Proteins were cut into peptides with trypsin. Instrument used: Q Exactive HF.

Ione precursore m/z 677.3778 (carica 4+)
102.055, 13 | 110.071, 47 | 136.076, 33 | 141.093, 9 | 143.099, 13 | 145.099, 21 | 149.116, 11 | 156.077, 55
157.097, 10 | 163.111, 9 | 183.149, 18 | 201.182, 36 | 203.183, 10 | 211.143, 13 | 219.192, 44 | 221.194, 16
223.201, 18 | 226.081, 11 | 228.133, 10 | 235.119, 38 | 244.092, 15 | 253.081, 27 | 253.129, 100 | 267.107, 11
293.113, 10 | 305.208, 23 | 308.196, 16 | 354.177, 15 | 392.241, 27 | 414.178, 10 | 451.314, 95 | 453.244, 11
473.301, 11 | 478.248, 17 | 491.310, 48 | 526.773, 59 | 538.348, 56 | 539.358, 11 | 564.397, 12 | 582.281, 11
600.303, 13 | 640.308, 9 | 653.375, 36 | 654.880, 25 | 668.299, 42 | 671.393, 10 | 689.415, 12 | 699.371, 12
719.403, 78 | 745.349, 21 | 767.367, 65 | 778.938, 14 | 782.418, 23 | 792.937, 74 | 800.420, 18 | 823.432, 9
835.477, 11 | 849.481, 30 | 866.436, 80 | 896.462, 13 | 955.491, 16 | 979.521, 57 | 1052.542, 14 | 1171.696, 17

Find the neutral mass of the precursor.
2705.482 Da = 4 × (m/z − 1.00728).

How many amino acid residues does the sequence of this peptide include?
Peptide length = 19 residues.

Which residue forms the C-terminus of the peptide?
K = lysine.

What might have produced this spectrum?
(itraq8)-SVPTVGNLVHEFIINEDSK(itraq8)
Confidence: near certain

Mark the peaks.
y1 (451.314), b11^2 (719.403), b12^2 (792.937), y2 (538.348), b2 (491.310), H immonium (110.071), y3 (653.375), b13^2 (849.481), b1 (392.241), b10^2 (654.880), y4 (782.418), b9 (1171.696), E immonium (102.055), y5 (896.462), b4 (689.415), b2-H2O (473.301), int. HEF (414.178)